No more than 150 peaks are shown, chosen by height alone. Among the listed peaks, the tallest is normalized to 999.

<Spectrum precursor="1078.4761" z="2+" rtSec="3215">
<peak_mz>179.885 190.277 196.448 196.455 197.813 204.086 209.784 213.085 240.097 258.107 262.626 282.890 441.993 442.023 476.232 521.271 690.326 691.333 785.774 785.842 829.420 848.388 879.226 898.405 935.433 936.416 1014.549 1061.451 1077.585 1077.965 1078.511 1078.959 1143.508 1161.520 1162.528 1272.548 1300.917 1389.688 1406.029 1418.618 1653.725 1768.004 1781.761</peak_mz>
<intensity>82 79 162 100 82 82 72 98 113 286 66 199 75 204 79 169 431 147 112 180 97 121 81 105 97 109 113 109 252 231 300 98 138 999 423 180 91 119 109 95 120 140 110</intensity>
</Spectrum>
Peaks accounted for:
y6 690.326
y8 +GT 848.388
y9 +S 935.433
y11 +PE 1161.520
y13 +EQ 1418.618
y16 +ESF 1781.761
y11-H2O 1143.508
y12-NH3 1272.548
b3-H2O 258.107
y6 iso1 691.333
y11 iso1 1162.528
Matches:
#1 STSVESFEQPESGTPTSEEK: 0.90
Mods: none; Monoisotopic mass: 2154.9441 Da; Precursor mass error: -3.0 ppm; Matched intensity: 43%; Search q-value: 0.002; Protein: BCL9 transcription coactivator (BCL9, A0A671W945); Measured neutral mass: 2154.938 Da; Order not fixed by the main ion series: S1-V4, E5-F7, E8-Q9, P10-E11, G13-T14, P15-K20

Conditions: Organism of origin: Sparus aurata. The sample: material: skin mucus; treatment: hypoxia. Digest: trypsin. MS/MS acquired on Q Exactive.